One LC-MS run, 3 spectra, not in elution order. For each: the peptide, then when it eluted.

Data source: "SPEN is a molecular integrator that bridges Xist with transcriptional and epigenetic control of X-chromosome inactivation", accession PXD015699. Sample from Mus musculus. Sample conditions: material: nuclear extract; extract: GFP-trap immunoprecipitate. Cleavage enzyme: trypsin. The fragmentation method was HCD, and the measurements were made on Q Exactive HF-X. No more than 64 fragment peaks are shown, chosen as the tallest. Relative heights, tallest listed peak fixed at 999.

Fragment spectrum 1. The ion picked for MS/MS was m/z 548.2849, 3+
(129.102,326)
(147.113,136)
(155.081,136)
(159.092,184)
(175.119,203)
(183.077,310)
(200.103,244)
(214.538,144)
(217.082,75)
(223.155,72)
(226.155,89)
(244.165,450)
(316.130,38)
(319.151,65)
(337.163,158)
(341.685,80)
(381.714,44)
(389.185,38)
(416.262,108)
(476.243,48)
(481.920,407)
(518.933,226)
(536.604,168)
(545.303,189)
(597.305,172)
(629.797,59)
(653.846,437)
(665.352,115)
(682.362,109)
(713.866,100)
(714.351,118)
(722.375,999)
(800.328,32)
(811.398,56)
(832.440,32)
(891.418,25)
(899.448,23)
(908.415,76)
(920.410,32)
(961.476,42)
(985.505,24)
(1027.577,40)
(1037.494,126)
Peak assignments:
y1 +R 175.119
y3 +QL 416.262
y4 +E 545.303
y5 +H 682.362
y5²⁺ 341.685
y6 +E 811.398
y8 +PE 1037.494
y9²⁺ +R 597.305
y10²⁺ +I 653.846
y11²⁺ +H 722.375
y11³⁺ 481.920
b2 +AQ 200.103
b3 +H 337.163
b7 832.440
b8 +E 961.476
y11-NH3²⁺ 713.866
b2-NH3 183.077
b3-H2O 319.151
Putative peptide: AQHIRPEEHEQLR
Confidence: confident, 99%
Other contenders: none in contention
tR = 21.0 min

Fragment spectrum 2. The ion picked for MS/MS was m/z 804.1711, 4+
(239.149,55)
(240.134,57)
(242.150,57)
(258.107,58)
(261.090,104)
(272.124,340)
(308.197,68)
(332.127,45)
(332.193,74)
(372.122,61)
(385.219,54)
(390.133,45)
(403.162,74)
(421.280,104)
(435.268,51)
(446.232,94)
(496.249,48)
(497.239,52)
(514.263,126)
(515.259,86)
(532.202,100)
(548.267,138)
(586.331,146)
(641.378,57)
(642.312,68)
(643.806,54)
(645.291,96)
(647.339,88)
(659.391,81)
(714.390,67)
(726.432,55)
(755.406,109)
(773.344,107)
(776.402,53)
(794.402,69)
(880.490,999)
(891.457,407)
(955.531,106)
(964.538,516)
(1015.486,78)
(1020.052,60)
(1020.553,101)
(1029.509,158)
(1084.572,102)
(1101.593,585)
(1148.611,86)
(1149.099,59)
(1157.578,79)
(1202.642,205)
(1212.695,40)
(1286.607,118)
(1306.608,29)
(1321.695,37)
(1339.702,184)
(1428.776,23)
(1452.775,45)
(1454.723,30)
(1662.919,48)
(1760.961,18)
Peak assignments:
y3 +NAK 332.193
y5 +SE 548.267
y6 +V 647.339
y7 +F 794.402
y8 +P 891.457
y8²⁺ 446.232
y10 +PL 1101.593
y11 +T 1202.642
y12 +H 1339.702
y13 +L 1452.775
y15 +PL 1662.919
y16²⁺ +P 880.490
y18²⁺ +PA 964.538
b3 +AAE 272.124
b4 +M 403.162
b5 +E 532.202
b6 +L 645.291
b7 +Q 773.344
b9 +KQ 1029.509
b9²⁺ 515.259
b11 +QE 1286.607
b11²⁺ 643.806
y7-H2O 776.402
y10-NH3 1084.572
y12-H2O 1321.695
y18-H2O²⁺ 955.531
y19-H2O²⁺ 1020.052
y19-NH3²⁺ 1020.553
y21-NH3²⁺ 1148.611
int. LQ 242.150
int. QE 258.107
int. EM 261.090
int. PPL 308.197
int. AEM 332.127
int. EME-H2O 372.122
int. QKQ 385.219
int. EME 390.133
int. PPLL 421.280
int. KQQE 514.263
int. PPLLHT 659.391
Putative peptide: AAEMELQKQQEPAPPLLHTPLPFVSENAK
Confidence: confident, 99%
Other contenders: none in contention
tR = 69.0 min

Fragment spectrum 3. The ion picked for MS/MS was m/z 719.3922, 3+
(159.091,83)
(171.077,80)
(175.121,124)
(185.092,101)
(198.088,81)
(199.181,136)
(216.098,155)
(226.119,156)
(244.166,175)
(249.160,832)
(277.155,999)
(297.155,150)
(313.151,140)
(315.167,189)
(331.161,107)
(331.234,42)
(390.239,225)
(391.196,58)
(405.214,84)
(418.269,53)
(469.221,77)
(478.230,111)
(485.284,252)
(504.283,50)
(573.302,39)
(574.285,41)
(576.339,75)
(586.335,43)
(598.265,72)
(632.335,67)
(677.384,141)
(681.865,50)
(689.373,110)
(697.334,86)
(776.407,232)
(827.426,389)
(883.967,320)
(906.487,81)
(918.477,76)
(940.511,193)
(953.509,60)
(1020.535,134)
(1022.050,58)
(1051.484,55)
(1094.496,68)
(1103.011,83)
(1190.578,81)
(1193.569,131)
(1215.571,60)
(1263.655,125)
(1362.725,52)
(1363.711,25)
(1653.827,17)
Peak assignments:
y3 +LAK 331.234
y4 +S 418.269
y6 +GT 576.339
y7 +T 677.384
y9 +TQ 906.487
y10 +N 1020.535
y12 +DK 1263.655
y12²⁺ 632.335
y13 +V 1362.725
y13²⁺ 681.865
y16²⁺ +GSF 827.426
y17²⁺ +I 883.967
y18²⁺ +I 940.511
y19²⁺ +Y 1022.050
b2 +IY 277.155
b3 +I 390.239
a2 249.160
int. NT-H2O 198.088
int. NT 216.098
int. TQT-H2O 313.151
int. TQT 331.161
int. GSFV 391.196
int. IGSF 405.214
Putative peptide: IYIIGSFVDKNTQTGTSLAK
Confidence: confident, 99%
Other contenders: none in contention
tR = 62.1 min